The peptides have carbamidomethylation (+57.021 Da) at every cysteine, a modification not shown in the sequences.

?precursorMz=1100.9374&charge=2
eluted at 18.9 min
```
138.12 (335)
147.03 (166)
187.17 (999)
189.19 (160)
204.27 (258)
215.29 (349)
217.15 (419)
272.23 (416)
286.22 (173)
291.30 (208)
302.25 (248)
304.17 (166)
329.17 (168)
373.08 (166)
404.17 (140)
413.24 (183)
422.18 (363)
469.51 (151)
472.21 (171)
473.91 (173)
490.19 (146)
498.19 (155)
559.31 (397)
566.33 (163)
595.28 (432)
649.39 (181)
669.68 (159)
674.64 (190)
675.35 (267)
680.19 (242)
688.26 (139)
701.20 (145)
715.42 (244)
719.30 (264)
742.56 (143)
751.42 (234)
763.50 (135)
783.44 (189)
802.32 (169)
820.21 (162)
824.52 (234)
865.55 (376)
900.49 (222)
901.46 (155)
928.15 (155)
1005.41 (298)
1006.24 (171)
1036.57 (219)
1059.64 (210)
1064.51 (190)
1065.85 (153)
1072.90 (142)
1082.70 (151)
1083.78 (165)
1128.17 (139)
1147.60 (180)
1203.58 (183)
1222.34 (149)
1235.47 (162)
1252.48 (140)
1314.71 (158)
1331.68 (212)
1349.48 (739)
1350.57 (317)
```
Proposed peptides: {"TISESSSCPSCGQTCHMSGK": "99%"}
PTMs: only the fixed ones; Molecular formula: C83H137N27O35S4; Monoisotopic mass: 2199.8653 Da; Error: -2.3 ppm; Bond coverage: 13 of 19; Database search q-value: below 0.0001
Fragment ions:
```
138.12 (335) ?
147.03 (166) y1+
187.17 (999) a2+
189.19 (160) ?
204.27 (258) y2+
215.29 (349) b2+
217.15 (419) ?
272.23 (416) ?
286.22 (173) ?
291.30 (208) y3+
302.25 (248) b3+
304.17 (166) ?
329.17 (168) ?
373.08 (166) ?
404.17 (140) y4-H2O+
413.24 (183) b4-H2O+
422.18 (363) y4+
469.51 (151) ?
472.21 (171) ?
473.91 (173) ?
490.19 (146) a5+
498.19 (155) ?
559.31 (397) y5+
566.33 (163) ?
595.28 (432) ?
649.39 (181) ?
669.68 (159) ?
674.64 (190) ?
675.35 (267) y12++ or b7-NH3+
680.19 (242) ?
688.26 (139) ?
701.20 (145) ?
715.42 (244) ?
719.30 (264) y6+
742.56 (143) ?
751.42 (234) ?
763.50 (135) ?
783.44 (189) ?
802.32 (169) y7-H2O+
820.21 (162) y7+
824.52 (234) a8+
865.55 (376) ?
900.49 (222) ?
901.46 (155) ?
928.15 (155) ?
1005.41 (298) y9+
1006.24 (171) y9+ iso1
1036.57 (219) b10+
1059.64 (210) ?
1064.51 (190) ?
1065.85 (153) ?
1072.90 (142) ?
1082.70 (151) ?
1083.78 (165) ?
1128.17 (139) ?
1147.60 (180) ?
1203.58 (183) ?
1222.34 (149) ?
1235.47 (162) b12-H2O+ or y11-NH3+
1252.48 (140) y11+
1314.71 (158) ?
1331.68 (212) y12-H2O+
1349.48 (739) y12+
1350.57 (317) y12+ iso1
```

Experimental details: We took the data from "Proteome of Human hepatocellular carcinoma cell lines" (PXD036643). Organism(s): Homo sapiens. Proteomic profiling of nine commonly used hepatocellular carcinoma cell lines, with each cell line's digest fractionated by high-pH reversed-phase chromatography into six fractions and analysed by data-dependent LC-MS/MS. The aim is a proteome overview of the cell lines and a spectral library for DIA quantification. The runs here are the six fractions of one replicate of the HCCLM3 cell line. Sample details: run type: fraction series; strain: HCCLM3; material: cultured cells; health: hepatocellular carcinoma; medium: DMEM with 10% fetal bovine serum; extract: whole-cell lysate tryptic peptides, high-pH reversed-phase fractionated; fraction: 2. Enzyme: trypsin. Fragmentation by HCD; spectra measured on Q Exactive HF. The fragment scans are low resolution (about ±0.5 m/z).